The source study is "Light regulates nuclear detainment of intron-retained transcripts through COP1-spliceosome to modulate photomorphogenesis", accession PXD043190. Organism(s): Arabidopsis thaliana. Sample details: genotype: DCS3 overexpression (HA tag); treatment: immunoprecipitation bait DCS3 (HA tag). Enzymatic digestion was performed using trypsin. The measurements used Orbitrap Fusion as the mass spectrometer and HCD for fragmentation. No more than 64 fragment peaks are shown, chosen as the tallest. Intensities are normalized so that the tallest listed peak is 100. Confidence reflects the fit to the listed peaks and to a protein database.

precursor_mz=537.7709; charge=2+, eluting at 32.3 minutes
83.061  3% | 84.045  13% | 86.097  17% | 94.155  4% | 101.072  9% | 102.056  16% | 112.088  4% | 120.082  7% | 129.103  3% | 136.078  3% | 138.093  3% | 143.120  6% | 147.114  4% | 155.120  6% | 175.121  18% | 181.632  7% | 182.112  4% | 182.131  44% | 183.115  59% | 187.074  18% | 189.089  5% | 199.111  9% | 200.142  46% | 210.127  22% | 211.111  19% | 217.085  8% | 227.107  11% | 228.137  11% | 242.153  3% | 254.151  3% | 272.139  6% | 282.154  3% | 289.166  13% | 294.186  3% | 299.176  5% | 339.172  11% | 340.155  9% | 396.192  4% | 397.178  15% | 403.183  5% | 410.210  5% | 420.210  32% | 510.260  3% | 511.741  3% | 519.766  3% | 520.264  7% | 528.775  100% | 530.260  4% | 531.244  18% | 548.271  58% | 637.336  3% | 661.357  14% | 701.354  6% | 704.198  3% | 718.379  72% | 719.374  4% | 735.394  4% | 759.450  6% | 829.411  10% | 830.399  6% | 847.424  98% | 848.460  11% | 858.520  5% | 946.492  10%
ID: QVEGLQMNR (confident, 99%)
Theoretical neutral mass: 1073.5288 Da; Error: -1.4 ppm; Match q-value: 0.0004
Peak labels: 84.045 (immonium E-18), 86.097 (immonium L/I), 101.072 (a1), 102.056 (immonium E), 112.088 (immonium R-17), 175.121 (y1), 187.074 (internal EG), 200.142 (a2), 210.127 (b2-18), 211.111 (b2-17), 228.137 (b2), 242.153 (internal LQ), 272.139 (y2-17), 289.166 (y2), 299.176 (internal GLQ), 339.172 (b3-18), 340.155 (b3-17), 396.192 (b4-18), 397.178 (b4-17), 403.183 (y3-17), 420.210 (y3), 510.260 (b5-17), 528.775 (prec-18^2+), 530.260 (y4-18), 531.244 (y4-17), 548.271 (y4), 637.336 (b6-18), 661.357 (y5), 701.354 (y6-17), 718.379 (y6), 829.411 (y7-18), 830.399 (y7-17), 847.424 (y7), 946.492 (y8)